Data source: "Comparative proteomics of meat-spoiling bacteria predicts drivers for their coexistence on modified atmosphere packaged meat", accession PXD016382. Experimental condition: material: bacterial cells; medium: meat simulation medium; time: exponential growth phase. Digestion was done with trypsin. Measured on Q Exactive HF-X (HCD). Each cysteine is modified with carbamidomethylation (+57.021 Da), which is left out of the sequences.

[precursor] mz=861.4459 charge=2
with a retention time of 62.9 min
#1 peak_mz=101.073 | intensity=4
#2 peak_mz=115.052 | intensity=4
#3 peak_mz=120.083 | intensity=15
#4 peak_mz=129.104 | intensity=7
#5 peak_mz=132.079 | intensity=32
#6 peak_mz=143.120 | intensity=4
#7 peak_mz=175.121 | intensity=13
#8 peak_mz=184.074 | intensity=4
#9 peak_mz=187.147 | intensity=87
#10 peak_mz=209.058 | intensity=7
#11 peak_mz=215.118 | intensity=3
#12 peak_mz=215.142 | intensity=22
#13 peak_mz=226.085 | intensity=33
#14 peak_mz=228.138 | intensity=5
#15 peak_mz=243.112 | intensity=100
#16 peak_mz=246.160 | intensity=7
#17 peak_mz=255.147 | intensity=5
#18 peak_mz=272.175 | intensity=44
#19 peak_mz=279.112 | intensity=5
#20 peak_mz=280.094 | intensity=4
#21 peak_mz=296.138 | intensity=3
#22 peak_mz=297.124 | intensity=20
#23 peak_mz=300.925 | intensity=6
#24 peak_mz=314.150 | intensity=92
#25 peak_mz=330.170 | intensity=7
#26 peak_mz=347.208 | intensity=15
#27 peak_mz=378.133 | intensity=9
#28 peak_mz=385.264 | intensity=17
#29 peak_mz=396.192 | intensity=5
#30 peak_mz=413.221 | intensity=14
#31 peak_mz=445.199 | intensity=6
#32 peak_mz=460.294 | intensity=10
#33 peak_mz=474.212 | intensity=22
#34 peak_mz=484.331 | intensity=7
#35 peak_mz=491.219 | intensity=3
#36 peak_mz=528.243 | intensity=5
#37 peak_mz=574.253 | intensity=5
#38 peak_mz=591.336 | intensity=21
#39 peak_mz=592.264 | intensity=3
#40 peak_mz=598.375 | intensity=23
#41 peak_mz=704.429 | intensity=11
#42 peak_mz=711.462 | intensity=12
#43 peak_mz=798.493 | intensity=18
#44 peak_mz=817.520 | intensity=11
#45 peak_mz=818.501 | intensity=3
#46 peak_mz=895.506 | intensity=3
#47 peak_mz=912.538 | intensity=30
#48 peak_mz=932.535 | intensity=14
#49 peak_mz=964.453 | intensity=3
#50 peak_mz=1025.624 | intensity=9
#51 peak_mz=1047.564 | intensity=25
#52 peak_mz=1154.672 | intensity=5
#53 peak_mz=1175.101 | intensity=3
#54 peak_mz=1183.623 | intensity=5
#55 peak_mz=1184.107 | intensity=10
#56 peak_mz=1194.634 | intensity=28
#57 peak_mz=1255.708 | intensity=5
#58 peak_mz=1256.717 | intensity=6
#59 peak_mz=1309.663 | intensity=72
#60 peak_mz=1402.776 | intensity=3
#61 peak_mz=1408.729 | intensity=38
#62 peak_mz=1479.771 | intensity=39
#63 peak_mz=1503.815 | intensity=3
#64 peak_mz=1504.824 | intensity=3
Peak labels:
101.073	imm(Q)
120.083	imm(F)
175.121	y1
187.147	internal-LT-CO
215.118	a2
215.142	internal-LT
226.085	b2-NH3
243.112	b2
246.160	y2
296.138	b3-H2O
297.124	b3-NH3
314.150	b3
347.208	y3
378.133	internal-DFD
396.192	b4-NH3
413.221	b4
460.294	y4
491.219	internal-FDDL
528.243	b5
591.336	y5
704.429	y6
932.535	y8
1047.564	y9
1194.634	y10
1309.663	y11
1408.729	y12
1479.771	y13
Rank 1: NQAVDFDDLIMLTAR
ID confidence: high
Also possible: none found
Modified residues: none | Backbone bonds with an ion: 12 of 14 | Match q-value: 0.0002 | Neutral mass: 1720.877 Da